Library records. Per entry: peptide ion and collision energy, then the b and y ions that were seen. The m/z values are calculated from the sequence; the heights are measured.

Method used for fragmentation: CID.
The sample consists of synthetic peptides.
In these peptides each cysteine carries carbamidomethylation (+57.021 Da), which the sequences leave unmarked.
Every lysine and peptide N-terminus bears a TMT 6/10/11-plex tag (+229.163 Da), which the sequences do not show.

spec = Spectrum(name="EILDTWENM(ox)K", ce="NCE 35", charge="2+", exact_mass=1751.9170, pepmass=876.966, peaks={1394.719: (9, "y9"), 1377.656: (18, "b9"), 1281.635: (9, "y8"), 1168.551: (18, "y7"), 1116.578: (18, "b7"), 1053.524: (45, "y6"), 987.535: (9, "b6"), 952.476: (9, "y5"), 801.456: (27, "b5"), 766.397: (18, "y4"), 700.408: (100, "b4"), 637.354: (18, "y3"), 585.381: (27, "b3"), 523.311: (9, "y2"), 472.297: (27, "b2"), 376.276: (45, "y1"), 359.213: (27, "b1")})

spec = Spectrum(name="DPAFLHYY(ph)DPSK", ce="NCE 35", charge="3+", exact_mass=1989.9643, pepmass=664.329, peaks={1081.480: (13, "y6"), 918.417: (18, "y5"), 910.498: (14, "b6"), 823.895: (24, "y11(2+)"), 775.368: (5, "y10(2+)"), 773.440: (42, "b5"), 739.850: (3, "y9(2+)"), 716.313: (100, "b9(2+)"), 675.387: (8, "y4"), 658.799: (3, "b8(2+)"), 609.773: (25, "y7(2+)"), 560.361: (89, "y3"), 541.244: (8, "y6(2+)"), 537.284: (13, "b7(2+)"), 513.287: (6, "b3"), 463.308: (3, "y2"), 455.753: (37, "b6(2+)"), 442.250: (7, "b2"), 376.276: (8, "y1"), 345.197: (20, "b1")})

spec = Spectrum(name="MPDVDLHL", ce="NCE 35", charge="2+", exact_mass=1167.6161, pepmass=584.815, peaks={900.470: (84, "b6"), 808.420: (5, "y7"), 787.386: (87, "b5"), 672.359: (4, "b4"), 596.340: (13, "y5"), 573.290: (24, "b3"), 519.268: (100, "b7(2+)"), 497.272: (4, "y4"), 382.245: (40, "y3"), 361.211: (7, "b1"), 269.161: (23, "y2")})

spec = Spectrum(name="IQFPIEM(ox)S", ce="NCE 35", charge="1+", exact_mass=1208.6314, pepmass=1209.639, peaks={1104.596: (43, "b7"), 957.561: (96, "b6"), 867.392: (6, "y7"), 828.518: (36, "b5"), 739.333: (10, "y6"), 715.434: (8, "b4"), 618.381: (100, "b3"), 592.265: (18, "y5"), 471.313: (43, "b2"), 343.254: (3, "b1")})

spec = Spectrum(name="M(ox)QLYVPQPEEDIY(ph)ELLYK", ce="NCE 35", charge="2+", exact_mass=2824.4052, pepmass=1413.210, peaks={1945.940: (100, "y13"), 1931.870: (2, "b13"), 1848.887: (32, "y12"), 1720.828: (36, "y11"), 1688.840: (6, "b12"), 1623.776: (6, "y10"), 1575.756: (7, "b11"), 1494.733: (6, "y9"), 1460.729: (4, "b10"), 1365.690: (76, "y8"), 1331.687: (23, "b9"), 1250.663: (18, "y7"), 1225.111: (5, "y17(2+)"), 1202.644: (5, "b8"), 1161.081: (4, "y16(2+)"), 1137.579: (8, "y6"), 1105.591: (24, "b7"), 1104.539: (3, "y15(2+)"), 1023.008: (3, "y14(2+)"), 977.533: (1, "b6"), 973.474: (5, "y13(2+)"), 924.947: (2, "y12(2+)"), 894.550: (5, "y5"), 880.480: (92, "b5"), 860.918: (2, "y11(2+)"), 781.412: (48, "b4"), 765.507: (7, "y4"), 747.870: (3, "y9(2+)"), 652.423: (7, "y3"), 618.348: (13, "b3"), 539.339: (15, "y2"), 505.264: (5, "b2")})

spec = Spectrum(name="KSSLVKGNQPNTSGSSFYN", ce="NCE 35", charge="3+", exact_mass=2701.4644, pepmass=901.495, peaks={1372.576: (1, "y13"), 1285.713: (4, "b18(2+)"), 1204.181: (28, "b17(2+)"), 1130.647: (19, "b16(2+)"), 1087.131: (17, "b15(2+)"), 1073.453: (15, "y10"), 1058.529: (2, "y18(2+)"), 1043.615: (14, "b14(2+)"), 1015.104: (22, "b13(2+)"), 973.645: (4, "b5"), 971.588: (16, "b12(2+)"), 921.064: (19, "b11(2+)"), 874.576: (5, "b4"), 865.421: (3, "y14(2+)"), 864.043: (8, "b10(2+)"), 862.358: (2, "y8"), 815.516: (100, "b9(2+)"), 761.492: (4, "b3"), 751.487: (15, "b8(2+)"), 694.466: (4, "b7(2+)"), 674.460: (2, "b2"), 665.955: (23, "b6(2+)"), 587.428: (2, "b1"), 487.326: (3, "b5(2+)"), 437.792: (2, "b4(2+)"), 381.250: (1, "b3(2+)"), 296.124: (2, "y2")})

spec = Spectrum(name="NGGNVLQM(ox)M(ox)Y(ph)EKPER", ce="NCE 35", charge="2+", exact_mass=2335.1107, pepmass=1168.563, peaks={1992.912: (4, "y14"), 1935.911: (19, "b12"), 1878.869: (3, "y12"), 1764.826: (4, "y11"), 1665.758: (22, "y10"), 1578.653: (43, "b11"), 1552.674: (4, "y9"), 1449.610: (7, "b10"), 1424.615: (18, "y8"), 1277.580: (16, "y7"), 1206.581: (10, "b9"), 1130.544: (66, "y6"), 1081.507: (59, "b14(2+)"), 1059.545: (43, "b8"), 996.960: (37, "y14(2+)"), 968.449: (14, "y13(2+)"), 939.938: (14, "y12(2+)"), 912.510: (73, "b7"), 887.515: (18, "y5"), 882.917: (11, "y11(2+)"), 833.383: (5, "y10(2+)"), 784.451: (71, "b6"), 776.841: (5, "y9(2+)"), 758.472: (100, "y4"), 712.811: (4, "y8(2+)"), 671.367: (42, "b5"), 639.294: (2, "y7(2+)"), 572.299: (44, "b4"), 458.256: (7, "b3"), 401.214: (28, "y3"), 344.213: (8, "b1")})

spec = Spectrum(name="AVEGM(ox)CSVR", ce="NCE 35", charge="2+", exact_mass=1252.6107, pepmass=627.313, peaks={1079.506: (30, "b8"), 980.438: (12, "b7"), 953.418: (35, "y8"), 893.406: (10, "b6"), 854.349: (34, "y7"), 733.375: (18, "b5"), 725.307: (98, "y6"), 668.285: (11, "y5"), 586.340: (51, "b4"), 529.318: (100, "b3"), 521.250: (7, "y4"), 427.678: (8, "y7(2+)"), 400.276: (36, "b2"), 361.219: (6, "y3"), 301.207: (34, "b1"), 274.187: (6, "y2")})

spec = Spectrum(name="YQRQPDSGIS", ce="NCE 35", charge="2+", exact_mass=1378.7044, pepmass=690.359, peaks={1161.585: (3, "b8"), 1017.531: (1, "b6"), 987.485: (3, "y9"), 859.427: (2, "y8"), 805.452: (4, "b4"), 677.393: (4, "b3"), 637.838: (48, "b9(2+)"), 581.296: (33, "b8(2+)"), 575.267: (4, "y6"), 552.785: (7, "b7(2+)"), 521.292: (3, "b2"), 509.269: (100, "b6(2+)"), 393.234: (4, "b1")})

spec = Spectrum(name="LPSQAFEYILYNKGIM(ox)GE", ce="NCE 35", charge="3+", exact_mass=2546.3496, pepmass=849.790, peaks={1391.777: (1, "b10"), 1278.693: (2, "b9"), 1269.671: (2, "y9"), 1165.609: (3, "b8"), 1156.587: (4, "y8"), 1098.627: (39, "b15(2+)"), 1042.085: (10, "b14(2+)"), 1013.574: (100, "b13(2+)"), 1002.546: (5, "b7"), 993.524: (8, "y7"), 879.481: (5, "y6"), 837.934: (1, "y12(2+)"), 726.435: (5, "b5"), 635.339: (2, "y9(2+)"), 578.797: (1, "y8(2+)"), 522.223: (8, "y5"), 352.117: (5, "y3"), 343.254: (1, "b1")})